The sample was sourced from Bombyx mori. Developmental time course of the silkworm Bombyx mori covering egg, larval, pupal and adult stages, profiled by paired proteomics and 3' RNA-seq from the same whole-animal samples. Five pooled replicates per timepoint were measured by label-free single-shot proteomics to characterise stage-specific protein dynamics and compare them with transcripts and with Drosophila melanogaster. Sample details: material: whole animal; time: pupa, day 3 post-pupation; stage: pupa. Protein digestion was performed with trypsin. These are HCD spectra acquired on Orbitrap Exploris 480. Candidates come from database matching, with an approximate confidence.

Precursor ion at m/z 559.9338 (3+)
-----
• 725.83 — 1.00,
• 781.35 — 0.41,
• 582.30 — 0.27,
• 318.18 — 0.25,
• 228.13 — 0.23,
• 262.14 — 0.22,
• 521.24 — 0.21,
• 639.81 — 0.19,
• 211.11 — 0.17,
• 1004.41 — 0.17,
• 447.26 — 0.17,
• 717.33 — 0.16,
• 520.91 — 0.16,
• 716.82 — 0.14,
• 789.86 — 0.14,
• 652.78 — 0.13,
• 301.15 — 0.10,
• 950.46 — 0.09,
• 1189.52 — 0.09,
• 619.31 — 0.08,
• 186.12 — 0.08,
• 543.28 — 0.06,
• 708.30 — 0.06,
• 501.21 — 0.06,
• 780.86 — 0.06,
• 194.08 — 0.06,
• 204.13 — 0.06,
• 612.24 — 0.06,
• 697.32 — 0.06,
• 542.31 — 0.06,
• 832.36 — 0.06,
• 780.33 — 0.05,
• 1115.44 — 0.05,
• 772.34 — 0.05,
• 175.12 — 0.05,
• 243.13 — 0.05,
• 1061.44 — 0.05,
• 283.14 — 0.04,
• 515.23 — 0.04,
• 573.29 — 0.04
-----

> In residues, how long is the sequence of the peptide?
Length: 16 residues.

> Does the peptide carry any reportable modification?
No modifications to list.

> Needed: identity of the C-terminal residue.
Residue: lysine (K).

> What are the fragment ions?
| m/z | ion |
|---|---|
| 262.14 | y2 |
| 619.31 | y6 |
| 950.46 | y9 |
| 582.30 | y11^2+ |
| 639.81 | y12^2+ |
| 697.32 | y13^2+ |
| 725.83 | y14^2+ |
| 789.86 | y15^2+ |
| 228.13 | b2 |
| 301.15 | y6-18^2+ |
| 573.29 | y11-18^2+ |
| 716.82 | y14-18^2+ |
| 717.33 | y14-17^2+ |
| 780.86 | y15-18^2+ |
| 781.35 | y15-17^2+ |
| 211.11 | b2-17 |
| 521.24 | b10-18^2+ |
| 186.12 | int(GK) |

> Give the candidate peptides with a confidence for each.
VQGDDGRPAYGDGKDK (confidence 99%)

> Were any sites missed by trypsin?
Total missed: 1 (after K14).

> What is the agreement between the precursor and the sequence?
Against the calculated m/z of 559.9324, the error is +2.5 ppm.